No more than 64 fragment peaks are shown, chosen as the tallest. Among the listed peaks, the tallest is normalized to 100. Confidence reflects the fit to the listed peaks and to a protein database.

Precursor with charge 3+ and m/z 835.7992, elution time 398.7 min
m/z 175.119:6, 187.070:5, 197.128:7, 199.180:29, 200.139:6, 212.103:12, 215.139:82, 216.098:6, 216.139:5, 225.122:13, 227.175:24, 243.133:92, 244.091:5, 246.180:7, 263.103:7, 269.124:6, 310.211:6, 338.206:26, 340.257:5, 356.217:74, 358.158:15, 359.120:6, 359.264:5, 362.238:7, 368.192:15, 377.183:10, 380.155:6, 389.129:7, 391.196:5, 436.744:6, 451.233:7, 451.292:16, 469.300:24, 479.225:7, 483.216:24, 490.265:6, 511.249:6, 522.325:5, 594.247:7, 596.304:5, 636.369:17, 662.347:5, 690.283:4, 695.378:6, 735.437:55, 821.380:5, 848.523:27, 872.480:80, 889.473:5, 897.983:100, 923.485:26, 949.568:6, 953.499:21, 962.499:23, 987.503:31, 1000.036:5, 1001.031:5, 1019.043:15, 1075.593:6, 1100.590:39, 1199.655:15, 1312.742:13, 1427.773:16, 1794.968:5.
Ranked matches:
1) ELLLLEPNGVDLVLDPLGGADSKK	0.99
Modifications: none
Theoretical neutral mass: 2504.3738 Da
Bonds covered: 13 of 23
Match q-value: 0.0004
Protein match: Enoyl reductase (ER) domain-containing protein (TRIADDRAFT_13142, B3S5H8)
Residues: 199-222
Measured neutral mass: 2504.376 Da
Residues whose order the peaks leave open: E1-L2, P7-V10, P16-L17, G18-D21, S22-K24
Fragment annotation:
m/z 175.119:6 [n/a], 187.070:5 [internal AD], 197.128:7 [n/a], 199.180:29 [internal LL-CO], 200.139:6 [n/a], 212.103:12 [internal PN], 215.139:82 [a2], 216.098:6 [n/a], 216.139:5 [n/a], 225.122:13 [b2-H2O], 227.175:24 [internal LL], 243.133:92 [b2], 244.091:5 [internal GAD], 246.180:7 [n/a], 263.103:7 [n/a], 269.124:6 [internal PNG], 310.211:6 [n/a], 338.206:26 [b3-H2O], 340.257:5 [internal LLL], 356.217:74 [b3], 358.158:15 [n/a], 359.120:6 [n/a], 359.264:5 [n/a], 362.238:7 [y3], 368.192:15 [internal PNGV], 377.183:10 [n/a], 380.155:6 [n/a], 389.129:7 [n/a], 391.196:5 [n/a], 436.744:6 [y9++], 451.233:7 [n/a], 451.292:16 [b4-H2O], 469.300:24 [b4], 479.225:7 [n/a], 483.216:24 [internal PNGVD], 490.265:6 [n/a], 511.249:6 [internal PLGGAD], 522.325:5 [n/a], 594.247:7 [n/a], 596.304:5 [internal PNGVDL], 636.369:17 [n/a], 662.347:5 [y7], 690.283:4 [n/a], 695.378:6 [n/a], 735.437:55 [n/a], 821.380:5 [n/a], 848.523:27 [n/a], 872.480:80 [y9], 889.473:5 [y18-NH3++], 897.983:100 [y18++], 923.485:26 [n/a], 949.568:6 [n/a], 953.499:21 [y19-H2O++], 962.499:23 [y19++], 987.503:31 [y10], 1000.036:5 [n/a], 1001.031:5 [n/a], 1019.043:15 [y20++], 1075.593:6 [y21++], 1100.590:39 [y11], 1199.655:15 [y12], 1312.742:13 [y13], 1427.773:16 [y14], 1794.968:5 [y18].

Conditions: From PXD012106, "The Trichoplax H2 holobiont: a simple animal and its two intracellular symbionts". Taxon: Trichoplax sp. H2. Conditions of this sample: material: whole animals. Enzyme: trypsin. Precursors were fragmented using HCD; instrument: Q Exactive.